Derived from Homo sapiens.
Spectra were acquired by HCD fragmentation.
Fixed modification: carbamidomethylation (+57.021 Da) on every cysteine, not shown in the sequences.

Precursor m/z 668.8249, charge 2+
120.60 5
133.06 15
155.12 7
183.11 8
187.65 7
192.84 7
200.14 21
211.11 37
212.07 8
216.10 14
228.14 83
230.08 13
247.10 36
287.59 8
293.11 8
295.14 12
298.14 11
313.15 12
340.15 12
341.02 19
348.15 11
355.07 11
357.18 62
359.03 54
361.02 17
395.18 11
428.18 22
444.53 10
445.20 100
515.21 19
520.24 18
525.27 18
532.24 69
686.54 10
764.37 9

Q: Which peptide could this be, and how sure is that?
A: NLEYVSVSPTNN (confidence 99%)

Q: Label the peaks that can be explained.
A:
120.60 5 none
133.06 15 y1+
155.12 7 none
183.11 8 none
187.65 7 none
192.84 7 none
200.14 21 a2+
211.11 37 b2-NH3+
212.07 8 none
216.10 14 internal TN
228.14 83 b2+
230.08 13 y2-NH3+
247.10 36 y2+
287.59 8 none
293.11 8 internal EY
295.14 12 internal PTN-H2O
298.14 11 none
313.15 12 internal PTN
340.15 12 b3-NH3+
341.02 19 none
348.15 11 y3+
355.07 11 none
357.18 62 b3+
359.03 54 none
361.02 17 none
395.18 11 none
428.18 22 y4-NH3+
444.53 10 none
445.20 100 y4+
515.21 19 y5-NH3+
520.24 18 b4+
525.27 18 none
532.24 69 y5+
686.54 10 none
764.37 9 none

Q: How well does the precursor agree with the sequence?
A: With a calculated m/z of 668.8226, the error comes to +3.4 ppm.